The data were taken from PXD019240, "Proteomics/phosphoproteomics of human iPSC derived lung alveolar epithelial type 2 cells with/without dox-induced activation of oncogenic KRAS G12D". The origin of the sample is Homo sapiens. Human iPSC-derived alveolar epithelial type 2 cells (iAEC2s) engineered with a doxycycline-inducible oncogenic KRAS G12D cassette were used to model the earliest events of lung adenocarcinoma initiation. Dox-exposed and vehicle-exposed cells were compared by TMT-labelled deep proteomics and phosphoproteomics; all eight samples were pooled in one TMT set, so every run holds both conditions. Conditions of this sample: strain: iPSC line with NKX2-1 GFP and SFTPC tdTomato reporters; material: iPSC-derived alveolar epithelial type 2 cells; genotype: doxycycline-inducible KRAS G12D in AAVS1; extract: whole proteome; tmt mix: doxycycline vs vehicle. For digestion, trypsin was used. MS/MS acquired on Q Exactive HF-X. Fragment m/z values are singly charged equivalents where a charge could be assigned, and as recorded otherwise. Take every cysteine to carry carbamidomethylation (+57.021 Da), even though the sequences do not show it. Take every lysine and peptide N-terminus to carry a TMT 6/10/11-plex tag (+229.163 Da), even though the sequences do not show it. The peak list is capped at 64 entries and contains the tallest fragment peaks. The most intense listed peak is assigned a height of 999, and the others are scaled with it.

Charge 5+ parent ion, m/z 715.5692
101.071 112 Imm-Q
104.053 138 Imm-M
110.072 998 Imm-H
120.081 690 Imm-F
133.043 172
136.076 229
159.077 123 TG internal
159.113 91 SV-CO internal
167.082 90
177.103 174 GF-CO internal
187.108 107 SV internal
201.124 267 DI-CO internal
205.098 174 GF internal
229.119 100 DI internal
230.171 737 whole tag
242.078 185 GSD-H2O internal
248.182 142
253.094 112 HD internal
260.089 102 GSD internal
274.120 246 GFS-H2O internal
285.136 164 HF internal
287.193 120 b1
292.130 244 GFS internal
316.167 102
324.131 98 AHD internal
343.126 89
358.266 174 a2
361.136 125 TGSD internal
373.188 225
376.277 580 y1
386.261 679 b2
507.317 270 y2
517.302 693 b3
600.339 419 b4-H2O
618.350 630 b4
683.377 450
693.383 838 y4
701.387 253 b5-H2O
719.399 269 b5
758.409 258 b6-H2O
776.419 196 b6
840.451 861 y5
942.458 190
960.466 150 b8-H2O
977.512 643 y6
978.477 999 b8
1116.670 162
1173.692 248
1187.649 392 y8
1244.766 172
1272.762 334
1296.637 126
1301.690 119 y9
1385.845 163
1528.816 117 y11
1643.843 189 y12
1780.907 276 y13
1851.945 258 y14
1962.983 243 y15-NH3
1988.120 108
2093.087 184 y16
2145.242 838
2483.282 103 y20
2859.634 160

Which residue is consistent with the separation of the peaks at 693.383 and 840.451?
Here the gap is 147.068, a match for phenylalanine (F) with its residue mass of 147.068.

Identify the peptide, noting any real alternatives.
- GVMTTGSDIGFSVIQAHDVQNPLHFGEMK | 99%

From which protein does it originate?
Nuclear pore membrane glycoprotein 210 (NUP210, Q8TEM1), residues 501 to 529.